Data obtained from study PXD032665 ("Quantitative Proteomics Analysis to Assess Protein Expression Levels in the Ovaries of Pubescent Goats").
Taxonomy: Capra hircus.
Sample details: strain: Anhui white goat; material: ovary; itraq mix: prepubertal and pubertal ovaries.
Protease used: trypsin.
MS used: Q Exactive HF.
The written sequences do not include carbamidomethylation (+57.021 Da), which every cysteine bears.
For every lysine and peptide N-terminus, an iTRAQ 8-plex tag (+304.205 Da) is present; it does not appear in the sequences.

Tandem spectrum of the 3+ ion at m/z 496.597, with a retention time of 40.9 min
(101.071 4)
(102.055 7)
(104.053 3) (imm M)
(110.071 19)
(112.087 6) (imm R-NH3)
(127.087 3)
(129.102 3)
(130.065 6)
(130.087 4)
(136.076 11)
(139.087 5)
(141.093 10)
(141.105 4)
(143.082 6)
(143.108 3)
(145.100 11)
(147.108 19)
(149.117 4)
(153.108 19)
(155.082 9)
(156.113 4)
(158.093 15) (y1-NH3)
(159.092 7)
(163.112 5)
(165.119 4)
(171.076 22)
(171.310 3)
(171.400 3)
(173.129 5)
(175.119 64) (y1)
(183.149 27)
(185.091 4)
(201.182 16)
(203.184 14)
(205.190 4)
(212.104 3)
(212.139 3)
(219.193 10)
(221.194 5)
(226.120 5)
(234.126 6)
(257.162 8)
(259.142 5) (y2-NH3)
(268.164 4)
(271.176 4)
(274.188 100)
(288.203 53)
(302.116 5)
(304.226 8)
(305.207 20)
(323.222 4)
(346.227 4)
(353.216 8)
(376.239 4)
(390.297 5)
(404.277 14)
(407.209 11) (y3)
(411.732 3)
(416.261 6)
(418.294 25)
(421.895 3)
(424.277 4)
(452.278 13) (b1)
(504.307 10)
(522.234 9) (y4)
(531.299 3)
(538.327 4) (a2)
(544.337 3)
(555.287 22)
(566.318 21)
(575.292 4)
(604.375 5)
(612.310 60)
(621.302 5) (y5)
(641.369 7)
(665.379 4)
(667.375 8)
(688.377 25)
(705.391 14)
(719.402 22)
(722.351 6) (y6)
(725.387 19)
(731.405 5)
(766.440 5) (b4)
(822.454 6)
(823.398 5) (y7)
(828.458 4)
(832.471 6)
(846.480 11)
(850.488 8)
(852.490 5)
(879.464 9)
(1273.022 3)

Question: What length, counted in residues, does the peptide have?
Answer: It contains 10 residues.

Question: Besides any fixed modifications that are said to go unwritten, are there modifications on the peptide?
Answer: Negative.

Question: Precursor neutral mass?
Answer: By the relation M = (m/z − 1.00728) × 3, M is 1486.769 Da.

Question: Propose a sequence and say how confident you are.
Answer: FNVTTVDMTR
ID confidence: near certain
Also possible: none

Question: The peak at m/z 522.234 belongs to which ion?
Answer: Peak at m/z 522.234, assigned y4: the last 4 residues (DMTR), charge 1+.

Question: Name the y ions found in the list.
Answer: y1, y3, y4, y5, y6 and y7.